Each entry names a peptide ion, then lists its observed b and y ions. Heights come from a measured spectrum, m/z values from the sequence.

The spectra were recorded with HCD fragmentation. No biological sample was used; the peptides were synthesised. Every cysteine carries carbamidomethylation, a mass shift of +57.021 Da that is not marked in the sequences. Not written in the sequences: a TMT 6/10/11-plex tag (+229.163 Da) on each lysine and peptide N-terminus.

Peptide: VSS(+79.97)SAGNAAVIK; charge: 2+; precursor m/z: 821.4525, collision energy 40
mz=329.24 int=62 <b1>
mz=376.28 int=100 <y1>
mz=416.27 int=20 <b2>
mz=489.36 int=56 <y2>
mz=588.43 int=26 <y3>
mz=659.47 int=19 <y4>
mz=730.50 int=10 <y5>
mz=741.34 int=2 <b5>
mz=844.55 int=3 <y6>
mz=901.57 int=10 <y7>
mz=972.60 int=6 <y8>
mz=1059.64 int=4 <y9>

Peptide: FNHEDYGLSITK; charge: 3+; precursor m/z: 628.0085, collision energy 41
mz=314.67 int=36 <b3²⁺>
mz=376.28 int=51 <y1>
mz=377.24 int=12 <b1>
mz=379.20 int=27 <b4²⁺>
mz=436.71 int=100 <b5²⁺>
mz=477.32 int=74 <y2>
mz=491.28 int=66 <b2>
mz=518.24 int=7 <b6²⁺>
mz=546.75 int=42 <b7²⁺>
mz=590.41 int=20 <y3>
mz=628.34 int=40 <b3>
mz=677.44 int=45 <y4>
mz=757.38 int=8 <b4>
mz=790.52 int=6 <y5>
mz=847.55 int=8 <y6>
mz=872.41 int=17 <b5>
mz=1092.49 int=6 <b7>

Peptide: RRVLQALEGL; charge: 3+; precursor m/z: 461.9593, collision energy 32
mz=132.10 int=36 <y1>
mz=189.12 int=37 <y2>
mz=271.69 int=1 <b2²⁺>
mz=318.17 int=1 <y3>
mz=377.77 int=1 <b4²⁺>
mz=386.27 int=1 <b1>
mz=441.80 int=11 <b5²⁺>
mz=477.31 int=53 <b6²⁺>
mz=533.86 int=50 <b7²⁺>
mz=598.38 int=100 <b8²⁺>
mz=626.89 int=87 <b9²⁺>

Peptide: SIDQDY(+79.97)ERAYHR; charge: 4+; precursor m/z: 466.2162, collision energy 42
mz=156.59 int=3 <y2²⁺>
mz=175.12 int=73 <y1>
mz=238.12 int=4 <y3²⁺>
mz=312.18 int=17 <y2>
mz=317.20 int=100 <b1>
mz=351.69 int=17 <y5²⁺>
mz=416.21 int=12 <y6²⁺>
mz=430.29 int=48 <b2>
mz=475.24 int=12 <y3>
mz=537.73 int=24 <y7²⁺>
mz=545.31 int=53 <b3>
mz=546.28 int=21 <y4>
mz=595.24 int=18 <y8²⁺>

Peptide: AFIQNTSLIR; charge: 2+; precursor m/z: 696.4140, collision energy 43
mz=175.12 int=100 <y1>
mz=288.20 int=12 <y2>
mz=301.21 int=78 <b1>
mz=401.29 int=9 <y3>
mz=416.24 int=3 <y7²⁺>
mz=448.28 int=87 <b2>
mz=488.32 int=10 <y4>
mz=561.36 int=51 <b3>
mz=589.37 int=6 <y5>
mz=689.42 int=32 <b4>
mz=703.41 int=6 <y6>
mz=803.46 int=13 <b5>
mz=831.47 int=6 <y7>
mz=904.51 int=4 <b6>
mz=944.55 int=6 <y8>
mz=991.54 int=6 <b7>
mz=1091.62 int=7 <y9>
mz=1104.63 int=2 <b8>

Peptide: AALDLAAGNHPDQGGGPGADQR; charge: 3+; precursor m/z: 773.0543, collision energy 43
mz=175.12 int=15 <y1>
mz=301.21 int=19 <b1>
mz=303.18 int=100 <y2>
mz=372.24 int=25 <b2>
mz=418.20 int=2 <y3>
mz=485.33 int=14 <b3>
mz=489.24 int=1 <y4>
mz=546.26 int=2 <y5>
mz=582.32 int=2 <b10²⁺>
mz=600.36 int=93 <b4>
mz=643.32 int=5 <y6>
mz=688.36 int=1 <b12²⁺>
mz=700.34 int=4 <y7>
mz=713.44 int=36 <b5>
mz=757.36 int=4 <y8>
mz=784.48 int=28 <b6>
mz=814.38 int=10 <y9>
mz=855.51 int=10 <b7>
mz=912.54 int=9 <b8>
mz=942.44 int=11 <y10>
mz=1026.58 int=10 <b9>
mz=1057.47 int=5 <y11>
mz=1154.52 int=13 <y12>

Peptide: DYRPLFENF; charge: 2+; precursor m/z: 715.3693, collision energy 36
mz=166.09 int=12 <y1>
mz=280.13 int=13 <y2>
mz=345.20 int=64 <b1>
mz=381.21 int=3 <b4²⁺>
mz=409.17 int=3 <y3>
mz=437.75 int=10 <b5²⁺>
mz=508.26 int=15 <b2>
mz=511.29 int=12 <b6²⁺>
mz=575.81 int=61 <b7²⁺>
mz=632.83 int=37 <b8²⁺>
mz=664.36 int=11 <b3>
mz=761.41 int=1 <b4>
mz=766.38 int=13 <y6>
mz=874.50 int=3 <b5>
mz=922.48 int=6 <y7>
mz=1021.57 int=3 <b6>
mz=1085.54 int=100 <y8>
mz=1150.61 int=5 <b7>
mz=1264.65 int=2 <b8>

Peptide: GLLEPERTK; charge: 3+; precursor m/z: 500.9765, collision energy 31
mz=287.19 int=2 <b1>
mz=317.22 int=13 <y3²⁺>
mz=376.28 int=8 <y1>
mz=400.28 int=8 <b2>
mz=430.26 int=100 <y5²⁺>
mz=477.32 int=14 <y2>
mz=494.78 int=2 <y6²⁺>
mz=512.80 int=10 <b7²⁺>
mz=513.36 int=19 <b3>
mz=551.33 int=4 <y7²⁺>
mz=563.33 int=2 <b8²⁺>
mz=607.87 int=3 <y8²⁺>
mz=642.40 int=78 <b4>
mz=859.52 int=2 <y5>
mz=868.50 int=7 <b6>

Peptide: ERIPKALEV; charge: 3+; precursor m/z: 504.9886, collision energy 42
mz=118.09 int=27 <y1>
mz=247.13 int=6 <y2>
mz=258.16 int=100 <b2²⁺>
mz=314.70 int=2 <b3²⁺>
mz=359.21 int=24 <b1>
mz=443.28 int=4 <y6²⁺>
mz=499.83 int=12 <y7²⁺>
mz=515.31 int=25 <b2>
mz=541.86 int=41 <b5²⁺>
mz=577.38 int=16 <b6²⁺>
mz=577.88 int=29 <y8²⁺>
mz=633.92 int=8 <b7²⁺>
mz=698.44 int=4 <b8²⁺>
mz=725.45 int=25 <b4>
mz=788.51 int=8 <y5>
mz=885.56 int=33 <y6>
mz=998.64 int=6 <y7>

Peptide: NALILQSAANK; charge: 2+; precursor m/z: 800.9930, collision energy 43
mz=344.21 int=66 <b1>
mz=376.28 int=19 <y1>
mz=415.25 int=100 <b2>
mz=490.32 int=15 <y2>
mz=528.33 int=89 <b3>
mz=561.36 int=12 <y3>
mz=632.39 int=7 <y4>
mz=641.42 int=39 <b4>
mz=719.42 int=10 <y5>
mz=754.50 int=10 <b5>
mz=847.48 int=4 <y6>
mz=882.56 int=4 <b6>
mz=960.57 int=5 <y7>
mz=969.59 int=2 <b7>
mz=1073.65 int=2 <y8>

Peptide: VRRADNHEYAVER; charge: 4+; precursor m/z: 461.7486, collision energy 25
mz=175.12 int=9 <y1>
mz=276.51 int=13 <b5³⁺>
mz=304.16 int=10 <y2>
mz=314.52 int=2 <b6³⁺>
mz=319.17 int=4 <y5²⁺>
mz=360.21 int=24 <b7³⁺>
mz=383.69 int=4 <y6²⁺>
mz=403.23 int=100 <y3>
mz=414.26 int=27 <b5²⁺>
mz=452.22 int=7 <y7²⁺>
mz=457.58 int=32 <b9³⁺>
mz=471.28 int=4 <b6²⁺>
mz=474.27 int=33 <y4>
mz=481.25 int=14 <b10³⁺>
mz=509.24 int=21 <y8²⁺>
mz=539.81 int=30 <b7²⁺>
mz=557.29 int=7 <b12³⁺>
mz=604.33 int=7 <b8²⁺>
mz=637.33 int=40 <y5>
mz=721.38 int=4 <b10²⁺>
mz=766.37 int=9 <y6>

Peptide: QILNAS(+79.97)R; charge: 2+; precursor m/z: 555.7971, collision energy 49
mz=175.12 int=47 <y1>
mz=358.23 int=100 <b1>
mz=471.31 int=60 <b2>
mz=584.40 int=22 <b3>
mz=698.44 int=11 <b4>

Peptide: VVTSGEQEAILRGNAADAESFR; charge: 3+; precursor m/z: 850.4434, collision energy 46
mz=175.12 int=100 <y1>
mz=322.19 int=16 <y2>
mz=329.24 int=97 <b1>
mz=409.22 int=44 <y3>
mz=428.31 int=44 <b2>
mz=529.35 int=27 <b3>
mz=538.26 int=4 <y4>
mz=609.30 int=71 <y5>
mz=616.39 int=18 <b4>
mz=673.41 int=30 <b5>
mz=724.33 int=6 <y6>
mz=745.89 int=3 <y14²⁺>
mz=795.36 int=3 <y7>
mz=802.45 int=26 <b6>
mz=866.40 int=5 <y8>
mz=930.51 int=9 <b7>
mz=971.02 int=3 <b17²⁺>
mz=980.44 int=2 <y9>
mz=1037.46 int=10 <y10>
mz=1059.55 int=8 <b8>
mz=1130.59 int=6 <b9>
mz=1243.67 int=2 <b10>